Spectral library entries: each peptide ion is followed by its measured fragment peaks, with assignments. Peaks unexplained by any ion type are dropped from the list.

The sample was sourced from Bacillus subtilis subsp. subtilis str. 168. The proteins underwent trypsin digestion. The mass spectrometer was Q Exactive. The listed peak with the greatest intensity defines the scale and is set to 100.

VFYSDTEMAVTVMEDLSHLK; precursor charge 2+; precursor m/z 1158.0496
1172.600 | 100 <y10>
247.144 | 79 <b2>
1342.708 | 62 <y12>
219.149 | 56 <a2>
1271.668 | 52 <y11>
136.076 | 50 <Imm-Y>
972.483 | 45 <y8>
120.081 | 37 <Imm-F>
1071.547 | 30 <y9>
597.374 | 24 <y5>
1473.743 | 22 <y13>
397.258 | 21 <y3>
484.288 | 21 <y4>
841.442 | 14 <y7>
410.206 | 12 <b3>
712.405 | 11 <y6>
842.357 | 10 <b7>
433.159 | 9 <SDTE internal>
311.139 | 8 <FY internal>
260.197 | 8 <y2>
338.184 | 8 <LSH internal>
283.144 | 8 <FY-CO internal>
366.131 | 8 <YSD internal>
467.179 | 8 <YSDT internal>
251.104 | 7 <YS internal>
217.082 | 7 <DT internal>
348.120 | 7 <YSD-H2O internal>
231.098 | 7 <TE internal>
251.151 | 7 <HL internal>
513.196 | 7 <FYSD internal>
1026.471 | 7 <y18-NH3 2+>
824.346 | 6 <b7-H2O>
954.471 | 6 <y8-H2O>
304.115 | 6 <SDT internal>
147.113 | 5 <y1>
695.295 | 5 <b6-H2O>
497.239 | 5 <b4>
1044.437 | 5 <b9>
286.103 | 5 <SDT-H2O internal>
612.268 | 5 <b5>
Reliability: high, 99%